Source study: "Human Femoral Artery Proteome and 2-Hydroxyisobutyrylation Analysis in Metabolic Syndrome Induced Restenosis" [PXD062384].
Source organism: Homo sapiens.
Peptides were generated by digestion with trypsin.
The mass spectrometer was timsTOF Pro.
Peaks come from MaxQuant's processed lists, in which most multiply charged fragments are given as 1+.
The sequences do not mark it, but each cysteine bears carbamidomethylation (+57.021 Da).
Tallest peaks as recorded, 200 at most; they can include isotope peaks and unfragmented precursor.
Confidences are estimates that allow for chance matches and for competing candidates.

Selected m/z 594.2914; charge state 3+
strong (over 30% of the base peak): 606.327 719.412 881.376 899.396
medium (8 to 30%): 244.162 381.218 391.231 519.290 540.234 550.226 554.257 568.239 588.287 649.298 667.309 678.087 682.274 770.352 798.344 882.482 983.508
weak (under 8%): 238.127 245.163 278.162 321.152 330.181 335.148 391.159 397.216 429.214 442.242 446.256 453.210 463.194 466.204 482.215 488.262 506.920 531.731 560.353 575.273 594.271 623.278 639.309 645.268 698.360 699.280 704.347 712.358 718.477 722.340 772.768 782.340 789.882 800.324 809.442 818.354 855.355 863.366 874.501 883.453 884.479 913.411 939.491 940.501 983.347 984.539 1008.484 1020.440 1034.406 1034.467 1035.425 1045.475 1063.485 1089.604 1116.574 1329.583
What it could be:
  VDEHSVMTYLSQFPK | high, 99%
Calculated mass: 1779.8502 Da; Matched intensity: 68%; Measured neutral mass: 1779.852 Da; Specificity: one end was not made by the enzyme
Fragment matches: {"244.16": "y2", "391.23": "y3", "453.21": "int EHSV", "463.19": "b4-H2O", "519.29": "y4", "531.73": "b9^2", "550.23": "b5-H2O", "568.24": "b5", "588.29": "p-H2O^3", "606.33": "y5", "639.31": "a6", "649.30": "b6-H2O", "667.31": "b6", "719.41": "y6", "770.35": "a7", "798.34": "b7", "881.38": "b8-H2O", "882.48": "y7", "899.40": "b8", "983.51": "y8"}